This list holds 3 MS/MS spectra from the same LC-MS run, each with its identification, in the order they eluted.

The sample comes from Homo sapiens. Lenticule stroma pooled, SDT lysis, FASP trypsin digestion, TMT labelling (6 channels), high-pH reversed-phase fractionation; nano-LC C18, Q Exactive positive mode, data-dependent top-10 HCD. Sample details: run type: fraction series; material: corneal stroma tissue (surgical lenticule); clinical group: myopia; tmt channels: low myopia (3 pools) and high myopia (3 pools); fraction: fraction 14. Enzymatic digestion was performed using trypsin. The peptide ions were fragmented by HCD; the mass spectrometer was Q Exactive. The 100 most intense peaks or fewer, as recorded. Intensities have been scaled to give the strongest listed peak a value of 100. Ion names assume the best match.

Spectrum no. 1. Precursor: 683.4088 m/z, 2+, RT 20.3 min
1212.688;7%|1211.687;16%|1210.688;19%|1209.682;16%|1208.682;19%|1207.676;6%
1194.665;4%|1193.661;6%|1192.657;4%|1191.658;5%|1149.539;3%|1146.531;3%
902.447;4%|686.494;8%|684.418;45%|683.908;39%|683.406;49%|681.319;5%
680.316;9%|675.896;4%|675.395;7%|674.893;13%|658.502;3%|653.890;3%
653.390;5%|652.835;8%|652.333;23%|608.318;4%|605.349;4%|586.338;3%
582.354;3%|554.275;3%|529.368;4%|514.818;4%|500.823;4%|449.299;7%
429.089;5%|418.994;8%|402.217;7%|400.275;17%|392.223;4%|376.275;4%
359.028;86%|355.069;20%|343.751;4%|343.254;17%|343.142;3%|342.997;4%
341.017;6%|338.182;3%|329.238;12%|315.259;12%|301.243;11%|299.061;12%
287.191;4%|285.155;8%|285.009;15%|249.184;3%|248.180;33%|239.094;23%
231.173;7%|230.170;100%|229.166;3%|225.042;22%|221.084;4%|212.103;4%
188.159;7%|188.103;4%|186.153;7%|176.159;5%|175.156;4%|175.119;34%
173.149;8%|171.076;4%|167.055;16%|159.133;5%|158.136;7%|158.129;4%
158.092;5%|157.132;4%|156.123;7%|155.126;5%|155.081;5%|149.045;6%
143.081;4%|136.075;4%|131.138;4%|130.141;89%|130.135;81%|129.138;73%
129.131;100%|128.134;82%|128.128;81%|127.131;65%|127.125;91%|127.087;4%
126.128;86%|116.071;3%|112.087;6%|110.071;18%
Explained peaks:
175.12 → y1
338.18 → y2
680.32 → y5
329.24 → b1
686.49 → b2
449.30 → b4++
514.82 → b5++
158.09 → y1-NH3
301.24 → a1
658.50 → a2
674.89 → prec-NH3++
683.41 → prec++
112.09 → imm. R-NH3
136.08 → imm. Y
230.17 → tag ion
126.13 → tag reporter
127.13 → tag reporter
127.13 → tag reporter
128.13 → tag reporter
128.13 → tag reporter
129.13 → tag reporter
129.14 → tag reporter
130.14 → tag reporter
130.14 → tag reporter
131.14 → tag reporter
231.17 → tag ion M+1
675.40 → prec-NH3++ M+1
675.90 → prec-NH3++ M+2
681.32 → y5 M+1
683.91 → prec++ M+1
Leading candidate: (+229.16)-VK(+229.16)PNMYR (90%)
Modifications: a TMT 6/10/11-plex tag on the N-terminus and a TMT 6/10/11-plex tag on K2
Chemical formula: C56[13C]8H106N14[15N]2O14S
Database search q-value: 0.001
Order not shown by the fragments: P3-N4

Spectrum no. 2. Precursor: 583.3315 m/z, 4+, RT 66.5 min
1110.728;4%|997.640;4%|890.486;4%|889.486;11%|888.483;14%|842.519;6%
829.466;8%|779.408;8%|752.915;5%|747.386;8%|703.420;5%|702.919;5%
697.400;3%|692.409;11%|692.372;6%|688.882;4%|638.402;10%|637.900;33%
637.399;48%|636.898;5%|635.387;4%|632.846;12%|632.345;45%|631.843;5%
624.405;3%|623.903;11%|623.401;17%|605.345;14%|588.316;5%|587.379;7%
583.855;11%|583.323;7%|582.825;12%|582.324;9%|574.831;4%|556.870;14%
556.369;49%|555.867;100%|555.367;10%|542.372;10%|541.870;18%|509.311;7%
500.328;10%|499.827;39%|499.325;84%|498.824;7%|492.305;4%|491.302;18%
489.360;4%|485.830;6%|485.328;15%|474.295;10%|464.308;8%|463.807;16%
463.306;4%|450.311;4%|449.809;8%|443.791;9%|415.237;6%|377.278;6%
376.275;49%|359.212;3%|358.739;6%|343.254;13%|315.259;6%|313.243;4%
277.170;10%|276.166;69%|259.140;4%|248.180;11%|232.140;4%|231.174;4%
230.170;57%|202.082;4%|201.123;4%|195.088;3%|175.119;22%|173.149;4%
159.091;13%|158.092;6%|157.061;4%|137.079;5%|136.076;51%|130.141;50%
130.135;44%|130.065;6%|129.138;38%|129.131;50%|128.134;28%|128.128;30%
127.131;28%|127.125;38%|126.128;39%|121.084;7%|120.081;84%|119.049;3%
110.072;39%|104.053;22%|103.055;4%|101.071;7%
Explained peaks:
376.28 → y1
491.30 → y2
605.35 → y3
692.37 → y4
779.41 → y5
359.21 → b1
358.74 → b2++
463.81 → b4++
997.64 → b5
499.33 → b5++
1110.73 → b6
555.87 → b6++
637.40 → b7++
702.92 → b8++
588.32 → y3-NH3
202.08 → int(SN)
104.05 → imm. M
120.08 → imm. F
136.08 → imm. Y
230.17 → tag ion
126.13 → tag reporter
127.13 → tag reporter
127.13 → tag reporter
128.13 → tag reporter
128.13 → tag reporter
129.13 → tag reporter
129.14 → tag reporter
130.14 → tag reporter
130.14 → tag reporter
121.08 → imm. F M+1
137.08 → imm. Y M+1
231.17 → tag ion M+1
377.28 → y1 M+1
464.31 → b4++ M+1
492.31 → y2 M+1
499.83 → b5++ M+1
500.33 → b5++ M+2
556.37 → b6++ M+1
556.87 → b6++ M+2
637.90 → b7++ M+1
638.40 → b7++ M+2
703.42 → b8++ M+1
Leading candidate: (+229.16)-EK(+229.16)PLALYMFSSNDK(+229.16) (99%)
Modifications: a TMT 6/10/11-plex tag on the N-terminus, a TMT 6/10/11-plex tag on K2 and a TMT 6/10/11-plex tag on K14
Chemical formula: C98[13C]12H175N20[15N]3O29S
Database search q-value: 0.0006
Order not shown by the fragments: P3-L4

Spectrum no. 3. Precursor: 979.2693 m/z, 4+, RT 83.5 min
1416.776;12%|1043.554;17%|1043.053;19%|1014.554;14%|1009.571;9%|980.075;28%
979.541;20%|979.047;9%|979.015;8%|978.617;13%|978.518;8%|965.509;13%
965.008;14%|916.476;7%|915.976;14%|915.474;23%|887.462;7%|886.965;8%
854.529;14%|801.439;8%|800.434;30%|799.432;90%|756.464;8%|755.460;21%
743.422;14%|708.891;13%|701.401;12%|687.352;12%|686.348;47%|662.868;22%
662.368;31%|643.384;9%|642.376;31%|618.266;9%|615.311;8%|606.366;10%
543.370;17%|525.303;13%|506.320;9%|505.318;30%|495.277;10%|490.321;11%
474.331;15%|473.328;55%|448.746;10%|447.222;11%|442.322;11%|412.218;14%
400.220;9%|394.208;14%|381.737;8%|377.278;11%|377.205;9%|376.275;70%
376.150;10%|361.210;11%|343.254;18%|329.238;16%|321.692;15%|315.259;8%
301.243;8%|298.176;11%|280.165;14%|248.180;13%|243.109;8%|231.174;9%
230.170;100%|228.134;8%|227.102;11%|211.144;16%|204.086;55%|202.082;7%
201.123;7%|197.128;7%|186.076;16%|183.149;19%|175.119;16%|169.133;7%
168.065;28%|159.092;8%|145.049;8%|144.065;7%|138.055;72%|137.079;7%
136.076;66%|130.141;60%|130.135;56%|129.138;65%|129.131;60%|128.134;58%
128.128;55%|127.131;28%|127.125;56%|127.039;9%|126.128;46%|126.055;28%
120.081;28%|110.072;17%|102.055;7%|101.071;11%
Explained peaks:
376.28 → y1
505.32 → y2
606.37 → y3
381.74 → y4++
886.97 → y13++
915.47 → y14++
965.01 → y15++
1043.05 → y17++
447.22 → b2
615.31 → b4
686.35 → b5
799.43 → b6
1009.57 → b8
280.17 → int(PLS-H2O)
298.18 → int(PLS)
412.22 → int(PLSN)
525.30 → int(PLSNL)
101.07 → imm. Q
102.06 → imm. E
136.08 → imm. Y
230.17 → tag ion
126.13 → tag reporter
127.13 → tag reporter
127.13 → tag reporter
128.13 → tag reporter
128.13 → tag reporter
129.13 → tag reporter
129.14 → tag reporter
130.14 → tag reporter
130.14 → tag reporter
137.08 → imm. Y M+1
231.17 → tag ion M+1
377.28 → y1 M+1
506.32 → y2 M+1
687.35 → b5 M+1
800.43 → b6 M+1
801.44 → b6 M+2
887.46 → y13++ M+1
915.98 → y14++ M+1
916.48 → y14++ M+2
965.51 → y15++ M+1
1043.55 → y17++ M+1
Leading candidate: (+229.16)-GC(+57.02)PAALPLSNLYETLGVVGSTTTQLYTDRTEK(+229.16) (90%)
Modifications: a TMT 6/10/11-plex tag on the N-terminus, carbamidomethylation on C2 and a TMT 6/10/11-plex tag on K32
Chemical formula: C166[13C]8H283N41[15N]2O56S
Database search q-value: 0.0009
Order not shown by the fragments: G1-C2, P3-A4, P7-L8, S9-L15, G16-V17, S20-D28